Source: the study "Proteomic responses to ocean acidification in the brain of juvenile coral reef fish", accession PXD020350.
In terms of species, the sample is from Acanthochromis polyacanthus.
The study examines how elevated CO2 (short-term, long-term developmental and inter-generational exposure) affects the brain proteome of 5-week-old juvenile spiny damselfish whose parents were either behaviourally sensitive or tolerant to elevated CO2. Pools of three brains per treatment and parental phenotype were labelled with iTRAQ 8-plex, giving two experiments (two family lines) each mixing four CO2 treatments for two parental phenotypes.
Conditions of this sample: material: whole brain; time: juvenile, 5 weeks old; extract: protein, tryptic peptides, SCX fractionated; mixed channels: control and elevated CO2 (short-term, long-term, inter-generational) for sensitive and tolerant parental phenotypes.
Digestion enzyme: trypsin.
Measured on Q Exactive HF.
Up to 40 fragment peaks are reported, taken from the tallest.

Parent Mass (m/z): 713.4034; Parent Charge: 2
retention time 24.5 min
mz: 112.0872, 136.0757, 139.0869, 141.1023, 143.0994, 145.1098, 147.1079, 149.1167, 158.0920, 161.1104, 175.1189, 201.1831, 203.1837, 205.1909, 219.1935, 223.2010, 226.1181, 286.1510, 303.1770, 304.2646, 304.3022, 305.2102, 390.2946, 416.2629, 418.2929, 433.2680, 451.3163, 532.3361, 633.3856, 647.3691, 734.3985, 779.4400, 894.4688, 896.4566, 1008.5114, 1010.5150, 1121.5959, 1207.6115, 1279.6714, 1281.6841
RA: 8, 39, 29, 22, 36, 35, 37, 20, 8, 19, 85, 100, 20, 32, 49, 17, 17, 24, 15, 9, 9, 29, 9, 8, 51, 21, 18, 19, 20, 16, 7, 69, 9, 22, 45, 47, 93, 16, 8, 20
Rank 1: [iTRAQ8plex]-LNDSYLLQR (prob. 0.99)
Calculated mass: 1424.7930 Da
Share of listed intensity explained: 37%
Backbone bonds with an ion: 7 of 8
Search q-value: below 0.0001
Protein match: Spectrin alpha chain, non-erythrocytic 1 (A0A3Q1EVZ1)
Location: 357-365
Stretches of unproven order: Y5-L6
Fragment matches: y1 at 175.1189, y2 at 303.1770, y3 at 416.2629, y6 at 779.4400, y7 at 894.4688, y8 at 1008.5114, b1 at 418.2929, b2 at 532.3361, b3 at 647.3691, b4 at 734.3985, y1-NH3 at 158.0920, y2-NH3 at 286.1510, R-NH3 immonium at 112.0872, Y immonium at 136.0757, tag ion at 305.2102